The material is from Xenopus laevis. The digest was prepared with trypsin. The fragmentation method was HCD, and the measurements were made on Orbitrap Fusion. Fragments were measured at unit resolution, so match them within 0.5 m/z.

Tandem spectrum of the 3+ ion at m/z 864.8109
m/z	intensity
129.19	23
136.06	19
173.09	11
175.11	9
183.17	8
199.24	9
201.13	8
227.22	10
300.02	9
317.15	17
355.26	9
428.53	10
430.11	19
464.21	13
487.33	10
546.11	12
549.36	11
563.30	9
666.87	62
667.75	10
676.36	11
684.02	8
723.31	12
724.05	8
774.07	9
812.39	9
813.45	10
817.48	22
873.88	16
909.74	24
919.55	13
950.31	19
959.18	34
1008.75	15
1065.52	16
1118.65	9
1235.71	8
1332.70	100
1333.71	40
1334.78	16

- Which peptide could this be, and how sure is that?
  ISNDFVVALSTLPAVDHQVVAVAAR
Reliability: high, 99%

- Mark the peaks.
  173.09: a2
175.11: y1
201.13: b2
317.15: y3
430.11: b4
487.33: y5
666.87: y13^2
676.36: b6
723.31: y14^2
774.07: y15^2
813.45: y8
817.48: y16^2
873.88: y17^2
909.74: y18^2
959.18: y19^2
1008.75: y20^2
1065.52: y10
1235.71: y12
1332.70: y13
1333.71: y13 iso1

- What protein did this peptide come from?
  Trans-1,2-dihydrobenzene-1,2-diol dehydrogenase (dhdh, Q6DKE0), residues 13 to 37.

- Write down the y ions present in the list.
  y1, y3, y5, y8, y10, y12, y13, y14, y15, y16, y17, y18, y19 and y20.

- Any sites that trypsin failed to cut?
  Count: 0.